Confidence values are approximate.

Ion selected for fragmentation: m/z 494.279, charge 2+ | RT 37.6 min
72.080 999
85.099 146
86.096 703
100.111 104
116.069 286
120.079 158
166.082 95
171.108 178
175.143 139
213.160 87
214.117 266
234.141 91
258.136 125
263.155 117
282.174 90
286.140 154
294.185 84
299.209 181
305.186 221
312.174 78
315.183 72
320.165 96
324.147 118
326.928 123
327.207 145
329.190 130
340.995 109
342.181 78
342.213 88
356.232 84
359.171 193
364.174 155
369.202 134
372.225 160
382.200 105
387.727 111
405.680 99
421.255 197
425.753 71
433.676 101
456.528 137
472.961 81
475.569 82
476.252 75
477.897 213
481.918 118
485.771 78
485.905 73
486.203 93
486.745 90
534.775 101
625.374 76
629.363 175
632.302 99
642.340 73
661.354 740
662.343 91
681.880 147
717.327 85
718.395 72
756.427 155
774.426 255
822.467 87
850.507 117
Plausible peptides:
#1 GGVIGDLAASK 0.90
Modified residues: none
Calculated monoisotopic mass: 986.5397 Da
Intensity explained: 41%
Backbone bonds with an ion: 4 of 10
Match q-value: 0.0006
Observed mass: 986.543 Da
Stretches of unproven order: G1-V3, G5-A8, S10-K11
Fragment assignments:
72.08: immonium V
86.10: immonium L/I
214.12: b_3
234.14: y_2
286.14: int. IGD
299.21: a_4
305.19: y_3
327.21: b_4
387.73: y_8++
485.77: precursor-NH3++
661.35: y_7
756.43: y_8-H2O
774.43: y_8

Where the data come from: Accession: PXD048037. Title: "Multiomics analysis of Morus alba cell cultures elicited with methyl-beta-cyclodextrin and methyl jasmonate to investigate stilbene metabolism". The biological material was derived from Morus alba. Sample details: material: suspension culture cells; extract: total protein, phenol extraction, tryptic digest; time: 24 h. The peptides result from digestion with trypsin. Mass spectrometer: 6550 iFunnel Q-TOF LC/MS. Fragmentation method: CID.